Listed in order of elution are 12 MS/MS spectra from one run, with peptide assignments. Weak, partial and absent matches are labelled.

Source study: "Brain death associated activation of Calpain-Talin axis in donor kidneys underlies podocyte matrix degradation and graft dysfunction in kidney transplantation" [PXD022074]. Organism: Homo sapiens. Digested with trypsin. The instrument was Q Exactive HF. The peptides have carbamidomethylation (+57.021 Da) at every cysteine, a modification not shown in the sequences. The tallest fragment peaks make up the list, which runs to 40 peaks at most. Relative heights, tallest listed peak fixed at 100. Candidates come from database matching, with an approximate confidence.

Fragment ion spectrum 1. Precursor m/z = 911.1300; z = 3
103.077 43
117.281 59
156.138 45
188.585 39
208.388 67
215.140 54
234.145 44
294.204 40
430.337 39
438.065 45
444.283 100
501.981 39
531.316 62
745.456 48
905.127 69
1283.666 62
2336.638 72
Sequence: ELTNKEAERDM(+15.99)LPSPEQTLSPLSK with an M+2 precursor [tentative, 50%]
Peak assignments: 215.140 is a2, 234.145 is y2, 444.283 is y4, 531.316 is y5, 745.456 is y7, 1283.666 is y12

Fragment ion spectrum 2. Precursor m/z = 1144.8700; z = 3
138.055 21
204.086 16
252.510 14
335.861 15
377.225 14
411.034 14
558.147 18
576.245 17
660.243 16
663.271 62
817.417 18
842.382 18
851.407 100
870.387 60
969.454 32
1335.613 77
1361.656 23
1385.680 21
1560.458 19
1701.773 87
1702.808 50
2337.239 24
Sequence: SSM(+15.99)QNVVPIGEGDSVDVPQDSESQLQEQEKR with an M+1 precursor [tentative, 60%]
Peak assignments: 663.271 is b6, 817.417 is y6, 842.382 is b8-NH3, 851.407 is y14++, 1335.613 is y24++, 1361.656 is y11, 1701.773 is y14

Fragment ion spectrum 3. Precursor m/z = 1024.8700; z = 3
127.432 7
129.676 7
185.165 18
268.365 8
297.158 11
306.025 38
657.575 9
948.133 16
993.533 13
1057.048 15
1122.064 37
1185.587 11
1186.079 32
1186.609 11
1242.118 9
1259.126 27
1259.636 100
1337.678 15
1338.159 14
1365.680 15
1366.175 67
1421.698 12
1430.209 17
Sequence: LVQGGVFQEEAVTEALRAPGKVPNCSGTR with an M+2 precursor [speculative, 20%]; alternatively LVQGGVFQEEAVTEALRAPGKVPN(+0.98)CSGTR with an M+1 precursor [speculative, 20%]; alternatively LVQGGVFQ(+0.98)EEAVTEALRAPGKVPNCSGTR with an M+1 precursor [speculative, 10%]
Deamidation and a 13C precursor both add about 1 Da.
Peak assignments under the best match: 185.165 is a2, 1057.048 is y20++, 1185.587 is y22++, 1186.079 is y22++ isotope, 1259.126 is y23++, 1259.636 is y23++ isotope, 1365.680 is y26++, 1366.175 is y26++ isotope

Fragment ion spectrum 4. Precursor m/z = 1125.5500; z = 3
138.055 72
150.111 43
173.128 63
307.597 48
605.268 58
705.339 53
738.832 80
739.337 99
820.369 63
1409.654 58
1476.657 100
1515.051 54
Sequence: not identified

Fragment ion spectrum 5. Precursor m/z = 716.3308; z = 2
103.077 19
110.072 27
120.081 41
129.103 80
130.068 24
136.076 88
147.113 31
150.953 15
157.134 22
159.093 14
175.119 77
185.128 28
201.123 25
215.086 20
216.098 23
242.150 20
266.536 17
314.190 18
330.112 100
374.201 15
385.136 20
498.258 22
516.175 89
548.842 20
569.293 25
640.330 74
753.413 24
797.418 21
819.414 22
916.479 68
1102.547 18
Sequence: (+26.02)-MGDADYLAAWHR [good, 85%]
Backbone bonds with an ion: 8 of 11; Residues the ladder does not order: M1-G2, A4-D5, W10-H11
Peak assignments: 110.072 is imm(H), 130.068 is a1, 136.076 is imm(Y), 157.134 is LA-CO internal, 159.093 is imm(W), 175.119 is y1, 185.128 is LA internal, 215.086 is b2, 330.112 is b3, 498.258 is y3, 516.175 is b5, 569.293 is y4, 640.330 is y5, 753.413 is y6, 916.479 is y7, 1102.547 is y9

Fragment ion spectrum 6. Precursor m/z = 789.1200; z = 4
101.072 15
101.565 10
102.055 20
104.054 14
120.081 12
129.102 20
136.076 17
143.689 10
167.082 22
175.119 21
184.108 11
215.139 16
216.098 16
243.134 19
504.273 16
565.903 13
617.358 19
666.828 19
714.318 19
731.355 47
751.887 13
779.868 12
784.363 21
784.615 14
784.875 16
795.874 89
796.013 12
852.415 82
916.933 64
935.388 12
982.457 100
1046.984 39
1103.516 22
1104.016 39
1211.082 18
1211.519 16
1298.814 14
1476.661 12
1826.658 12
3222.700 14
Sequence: QMEDKVSQLEMELEEERNNSDLLSER with an M+2 precursor [good, 85%]; alternatively Q(+0.98)MEDKVSQLEMELEEERNNSDLLSER with an M+1 precursor [speculative, 5%]
Deamidation and a 13C precursor both add about 1 Da.
Backbone bonds with an ion: 12 of 25; Residues the ladder does not order: Q1-V6, S7-Q8, E16-D21, L23-E25
Peak assignments under the best match: 101.072 is a1, 102.055 is imm(E), 104.054 is imm(M), 175.119 is y1, 215.139 is LE-CO internal, 216.098 is SQ internal, 243.134 is LE internal, 504.273 is y4, 617.358 is y5, 666.828 is y11++, 714.318 is b6-NH3, 731.355 is y12++, 784.363 is precursor-NH3++++, 784.615 is precursor-NH3++++ isotope, 795.874 is y13++, 852.415 is y14++, 916.933 is y15++, 982.457 is y16++, 1046.984 is y17++, 1103.516 is y18++, 1104.016 is y18++ isotope, 1211.082 is y20++

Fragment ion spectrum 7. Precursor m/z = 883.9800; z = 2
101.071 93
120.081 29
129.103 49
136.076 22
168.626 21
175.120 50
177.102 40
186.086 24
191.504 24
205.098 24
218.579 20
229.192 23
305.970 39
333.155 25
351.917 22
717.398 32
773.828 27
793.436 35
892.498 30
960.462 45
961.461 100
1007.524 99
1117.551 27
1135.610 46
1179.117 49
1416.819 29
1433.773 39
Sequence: GFQGQLKDVQVLFMR with an M+1 precursor [firm, 99%]
Backbone bonds with an ion: 7 of 14; Residues the ladder does not order: G1-F2, G4-L6, Q10-M14
Peak assignments: 101.071 is imm(Q), 120.081 is imm(F), 175.120 is y1, 177.102 is a2, 186.086 is QG internal, 205.098 is b2, 333.155 is b3, 717.398 is y12++, 793.436 is y6, 892.498 is y7, 1007.524 is y8, 1135.610 is y9, 1433.773 is y12

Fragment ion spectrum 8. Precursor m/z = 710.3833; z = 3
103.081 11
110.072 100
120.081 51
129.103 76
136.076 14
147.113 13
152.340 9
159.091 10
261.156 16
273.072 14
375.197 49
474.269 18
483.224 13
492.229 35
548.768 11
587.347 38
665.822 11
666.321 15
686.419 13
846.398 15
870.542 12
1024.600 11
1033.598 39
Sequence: (+42.01)-DDFKGLQHLYALVLVNNK [good, 85%]
Backbone bonds with an ion: 12 of 17; Residues the ladder does not order: D1-D2, F3-Q7
Peak assignments: 110.072 is imm(H), 120.081 is imm(F), 129.103 is y1-H2O, 136.076 is imm(Y), 147.113 is y1, 261.156 is y2, 273.072 is b2, 375.197 is y3, 474.269 is y4, 483.224 is b8-H2O++, 492.229 is b8++, 548.768 is b9++, 587.347 is y5, 665.822 is b11++, 666.321 is b11++ isotope, 686.419 is y6, 846.398 is b7, 870.542 is y8, 1033.598 is y9

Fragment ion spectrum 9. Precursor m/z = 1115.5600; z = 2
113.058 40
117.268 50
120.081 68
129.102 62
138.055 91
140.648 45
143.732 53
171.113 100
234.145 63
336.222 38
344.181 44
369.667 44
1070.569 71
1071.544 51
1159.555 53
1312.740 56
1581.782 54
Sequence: VAEWDSTEKIGDLFVASFSK with an M+1 precursor [tentative, 60%]
Peak assignments: 120.081 is imm(F), 129.102 is y1-H2O, 171.113 is b2, 234.145 is y2, 1070.569 is y10, 1159.555 is b10

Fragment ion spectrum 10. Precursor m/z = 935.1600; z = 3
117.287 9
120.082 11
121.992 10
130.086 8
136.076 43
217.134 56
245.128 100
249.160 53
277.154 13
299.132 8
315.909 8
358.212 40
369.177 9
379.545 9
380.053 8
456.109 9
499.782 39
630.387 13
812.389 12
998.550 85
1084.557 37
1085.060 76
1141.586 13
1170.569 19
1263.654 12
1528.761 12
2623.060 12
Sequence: YIPFLPGTGRDIDTGSIPGVDQLIEK with an M+2 precursor [tentative, 60%]
Peak assignments: 120.082 is imm(F), 130.086 is y1-NH3, 136.076 is imm(Y), 217.134 is PF-CO internal, 245.128 is PF internal, 249.160 is a2, 277.154 is b2, 358.212 is IPF internal, 369.177 is PGVD internal, 499.782 is y9++, 630.387 is y5, 998.550 is y9, 1084.557 is y21++, 1085.060 is y21++ isotope, 1141.586 is b22-H2O++, 1263.654 is b24++, 1528.761 is b14-H2O

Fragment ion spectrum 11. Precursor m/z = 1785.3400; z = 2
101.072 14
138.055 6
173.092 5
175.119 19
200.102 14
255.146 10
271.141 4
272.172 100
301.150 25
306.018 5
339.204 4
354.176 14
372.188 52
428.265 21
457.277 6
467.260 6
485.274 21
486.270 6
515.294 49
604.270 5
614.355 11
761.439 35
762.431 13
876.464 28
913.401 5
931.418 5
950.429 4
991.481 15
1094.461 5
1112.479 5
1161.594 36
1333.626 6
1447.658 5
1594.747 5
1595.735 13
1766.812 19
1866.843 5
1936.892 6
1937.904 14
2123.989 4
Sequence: TAQAIFDDSYLGYSVAVGDFNGDGIDDFVSGVPR with an M+2 precursor [tentative, 60%]; alternatively TAQAIFDDSYLGYSVAVGDFN(+0.98)GDGIDDFVSGVPR with an M+1 precursor [tentative, 40%]
Deamidation and a 13C precursor both add about 1 Da.
Peak assignments under the best match: 101.072 is imm(Q), 173.092 is b2, 175.119 is y1, 200.102 is AQ internal, 255.146 is y2-NH3, 271.141 is AQA internal, 272.172 is y2, 301.150 is b3, 354.176 is b4-H2O, 372.188 is b4, 428.265 is y4, 457.277 is a5, 467.260 is b5-H2O, 485.274 is b5, 515.294 is y5, 614.355 is y6, 761.439 is y7, 876.464 is y8, 931.418 is b9-H2O, 991.481 is y9, 1094.461 is b10-H2O, 1112.479 is b10, 1161.594 is y11, 1333.626 is y13, 1447.658 is y14, 1594.747 is y15, 1766.812 is y17, 1936.892 is y19, 1937.904 is y19 isotope

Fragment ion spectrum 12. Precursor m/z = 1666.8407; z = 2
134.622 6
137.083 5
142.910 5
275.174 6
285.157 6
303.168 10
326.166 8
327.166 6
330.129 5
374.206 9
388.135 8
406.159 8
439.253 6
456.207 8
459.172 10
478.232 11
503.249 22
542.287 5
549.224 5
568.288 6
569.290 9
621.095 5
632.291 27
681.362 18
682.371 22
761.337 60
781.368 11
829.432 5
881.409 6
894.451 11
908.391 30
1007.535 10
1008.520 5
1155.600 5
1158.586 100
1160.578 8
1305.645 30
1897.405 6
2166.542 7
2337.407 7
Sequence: (+42.01)-LFAEEEFLPLDPTQELIFPPELMIMAEK [tentative, 40%]
Peak assignments: 275.174 is a2, 285.157 is b2-H2O, 303.168 is b2, 327.166 is PTQ internal, 330.129 is AEE internal, 374.206 is b3, 388.135 is EEE internal, 406.159 is EEF internal, 439.253 is LPLD internal, 456.207 is PTQE internal, 459.172 is AEEE internal, 478.232 is y4, 503.249 is b4, 569.290 is PTQEL internal, 632.291 is b5, 681.362 is PPELMI internal, 682.371 is PTQELI internal, 761.337 is b6, 908.391 is b7, 1158.586 is y10, 1305.645 is y11